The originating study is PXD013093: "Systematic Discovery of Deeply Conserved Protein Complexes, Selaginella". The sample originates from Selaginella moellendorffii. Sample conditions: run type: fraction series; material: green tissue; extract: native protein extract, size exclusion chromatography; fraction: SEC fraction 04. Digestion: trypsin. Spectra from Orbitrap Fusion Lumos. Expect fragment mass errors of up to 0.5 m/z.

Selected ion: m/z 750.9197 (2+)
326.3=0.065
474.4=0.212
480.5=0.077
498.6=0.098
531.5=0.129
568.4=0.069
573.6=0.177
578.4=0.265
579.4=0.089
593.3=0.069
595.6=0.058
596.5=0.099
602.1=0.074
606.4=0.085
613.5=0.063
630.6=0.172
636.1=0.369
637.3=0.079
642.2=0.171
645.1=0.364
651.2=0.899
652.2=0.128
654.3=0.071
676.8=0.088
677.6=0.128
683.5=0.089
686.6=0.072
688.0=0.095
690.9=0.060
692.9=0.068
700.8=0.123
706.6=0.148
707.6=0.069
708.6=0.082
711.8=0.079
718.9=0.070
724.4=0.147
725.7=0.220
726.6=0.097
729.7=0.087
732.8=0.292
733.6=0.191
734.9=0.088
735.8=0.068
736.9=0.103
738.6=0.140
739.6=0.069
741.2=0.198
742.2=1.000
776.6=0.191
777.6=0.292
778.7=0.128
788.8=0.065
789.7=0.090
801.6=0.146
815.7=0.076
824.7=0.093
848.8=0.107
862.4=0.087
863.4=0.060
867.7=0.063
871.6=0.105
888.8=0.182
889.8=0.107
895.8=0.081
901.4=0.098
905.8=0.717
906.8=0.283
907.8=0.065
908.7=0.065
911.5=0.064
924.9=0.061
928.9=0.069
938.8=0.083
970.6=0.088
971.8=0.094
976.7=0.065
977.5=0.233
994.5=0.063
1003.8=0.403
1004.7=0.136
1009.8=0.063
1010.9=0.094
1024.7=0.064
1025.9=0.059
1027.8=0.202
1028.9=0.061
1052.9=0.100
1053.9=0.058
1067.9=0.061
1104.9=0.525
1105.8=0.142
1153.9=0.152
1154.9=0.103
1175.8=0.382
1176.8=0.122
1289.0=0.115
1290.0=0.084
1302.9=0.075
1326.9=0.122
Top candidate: VLLATDSDLVDALR
Conf.: near certain
Modified residues: none
Calculated mass: 1499.8195 Da
Matched intensity: 37%
Bonds covered: 10 of 13
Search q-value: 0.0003
Peak annotations: 474.4 [y4] | 573.6 [y5] | 686.6 [y6] | 801.6 [y7] | 888.8 [y8] | 1003.8 [y9] | 1104.9 [y10] | 1175.8 [y11] | 1289.0 [y12] | 645.1 [y12²⁺] | 498.6 [b5] | 613.5 [b6] | 815.7 [b8] | 1027.8 [b10] | 1326.9 [b13] | 871.6 [y8-NH3] | 636.1 [y12-H2O²⁺] | 480.5 [b5-H2O] | 595.6 [b6-H2O] | 1009.8 [b10-H2O] | 742.2 [p-H2O²⁺] | 889.8 [y8 isotope] | 1004.7 [y9 isotope] | 1028.9 [b10 isotope] | 1105.8 [y10 isotope] | 1176.8 [y11 isotope] | 1290.0 [y12 isotope]